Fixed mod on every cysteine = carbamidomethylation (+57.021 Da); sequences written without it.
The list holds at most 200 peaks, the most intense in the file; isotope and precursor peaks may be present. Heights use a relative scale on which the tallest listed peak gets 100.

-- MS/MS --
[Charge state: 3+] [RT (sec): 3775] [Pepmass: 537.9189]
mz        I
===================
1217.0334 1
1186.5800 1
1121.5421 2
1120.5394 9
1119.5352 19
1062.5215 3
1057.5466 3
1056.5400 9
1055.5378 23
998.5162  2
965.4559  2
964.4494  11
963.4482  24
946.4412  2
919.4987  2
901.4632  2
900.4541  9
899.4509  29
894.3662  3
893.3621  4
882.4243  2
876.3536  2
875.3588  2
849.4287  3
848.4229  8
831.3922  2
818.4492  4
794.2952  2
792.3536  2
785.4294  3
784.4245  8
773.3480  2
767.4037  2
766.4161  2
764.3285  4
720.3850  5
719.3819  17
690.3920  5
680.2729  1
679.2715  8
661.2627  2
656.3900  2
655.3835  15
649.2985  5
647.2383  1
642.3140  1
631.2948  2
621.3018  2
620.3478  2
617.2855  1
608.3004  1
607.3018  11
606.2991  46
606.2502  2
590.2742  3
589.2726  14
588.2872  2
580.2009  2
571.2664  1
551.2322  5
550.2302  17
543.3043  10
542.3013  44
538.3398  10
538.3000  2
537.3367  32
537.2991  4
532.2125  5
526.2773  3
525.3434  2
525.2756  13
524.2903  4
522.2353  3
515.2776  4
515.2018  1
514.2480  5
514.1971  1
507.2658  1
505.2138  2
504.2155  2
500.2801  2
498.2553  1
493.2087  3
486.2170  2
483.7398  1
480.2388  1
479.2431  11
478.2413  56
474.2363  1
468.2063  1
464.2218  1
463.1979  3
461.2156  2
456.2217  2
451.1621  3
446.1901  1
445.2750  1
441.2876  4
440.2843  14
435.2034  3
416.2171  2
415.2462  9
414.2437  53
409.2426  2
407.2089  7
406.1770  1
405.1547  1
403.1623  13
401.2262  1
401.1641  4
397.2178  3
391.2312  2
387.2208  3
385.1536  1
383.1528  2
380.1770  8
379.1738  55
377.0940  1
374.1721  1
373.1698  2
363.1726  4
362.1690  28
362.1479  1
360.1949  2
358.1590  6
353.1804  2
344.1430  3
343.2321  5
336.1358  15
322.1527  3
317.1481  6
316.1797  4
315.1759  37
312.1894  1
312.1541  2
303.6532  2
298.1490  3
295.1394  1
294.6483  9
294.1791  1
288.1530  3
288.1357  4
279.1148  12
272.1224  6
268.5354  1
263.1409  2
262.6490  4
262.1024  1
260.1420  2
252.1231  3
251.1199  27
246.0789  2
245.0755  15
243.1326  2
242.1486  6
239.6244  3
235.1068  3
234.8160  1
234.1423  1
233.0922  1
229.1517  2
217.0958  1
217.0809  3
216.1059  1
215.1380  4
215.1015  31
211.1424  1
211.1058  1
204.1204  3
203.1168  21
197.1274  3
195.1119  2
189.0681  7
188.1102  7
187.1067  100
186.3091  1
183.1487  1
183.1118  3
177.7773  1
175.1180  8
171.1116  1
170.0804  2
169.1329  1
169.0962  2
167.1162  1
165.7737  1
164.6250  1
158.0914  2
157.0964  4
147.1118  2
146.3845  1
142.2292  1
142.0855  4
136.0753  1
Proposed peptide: DVFMGVDELQVGM(ox)R, probability 0.99
Modifications: oxidation on M13 | Elemental formula: C68H110N18O23S2 | Error: -5.2 ppm | Intensity explained: 75% | Cleavages seen: 12 of 13 | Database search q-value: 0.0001 | Residues whose order the peaks leave open: D1-V2
Peak annotations: 157.10: internal GV; 158.09: y(1)-NH3; 175.12: y(1); 187.11: a(2); 188.11: a(2) iso1; 189.07: internal MG; 215.10: b(2); 215.14: internal EL-CO; 216.11: b(2) iso1; 217.08: internal DE-CO; 239.62: y(4)²⁺; 242.15: internal LQ; 243.13: internal EL; 245.08: internal DE; 246.08: internal DE iso1; 251.12: internal FM-CO; 252.12: internal FM-CO iso1; 272.12: internal GVD; 279.11: internal FM; 288.14: internal MGV; 295.14: y(5)-NH3²⁺; 303.65: y(5)²⁺; 315.18: y(3)-CH4SO; 316.18: y(3)-CH4SO iso1; 322.15: y(2); 336.14: internal FMG; 344.14: internal VDE; 358.16: internal DEL; 360.19: y(6)²⁺; 362.15: y(3)-NH3; 362.17: b(3); 363.17: b(3) iso1; 379.17: y(3); 380.18: y(3) iso1; 401.16: internal GVDE; 403.16: internal MGVD; 414.24: y(4)-CH4SO; 415.25: y(4)-CH4SO iso1; 435.20: internal VFMG; 461.22: y(4)-NH3; 478.24: y(4); 479.24: y(4) iso1; 486.22: internal DELQ; 493.21: b(4); 522.24: a(5); 542.30: y(5)-CH4SO; 543.30: y(5)-CH4SO iso1; 550.23: b(5); 551.23: b(5) iso1; 589.27: y(5)-NH3; 590.27: y(5)-NH3 iso1; 606.30: y(5); 607.30: y(5) iso1; 608.30: y(5) iso2; 617.29: y(11)-NH3²⁺; 621.30: a(6); 649.30: b(6); 655.38: y(6)-CH4SO; 656.39: y(6)-CH4SO iso1; 719.38: y(6); 720.39: y(6) iso1; 764.33: b(7); 784.42: y(7)-CH4SO; 785.43: y(7)-CH4SO iso1; 831.39: y(7)-NH3; 848.42: y(7); 849.43: y(7) iso1; 875.36: b(8)-H2O; 893.36: b(8); 894.37: b(8) iso1; 899.45: y(8)-CH4SO; 900.45: y(8)-CH4SO iso1; 901.46: y(8)-CH4SO iso2; 963.45: y(8); 964.45: y(8) iso1; 965.46: y(8) iso2; 998.52: y(9)-CH4SO; 1055.54: y(10)-CH4SO; 1056.54: y(10)-CH4SO iso1; 1057.55: y(10)-CH4SO iso2; 1062.52: y(9); 1119.54: y(10); 1120.54: y(10) iso1; 1121.54: y(10) iso2; 1186.58: y(11)-CH4SO

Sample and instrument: Digest: trypsin. Fragmentation was carried out by HCD, with Orbitrap Fusion Lumos as the instrument.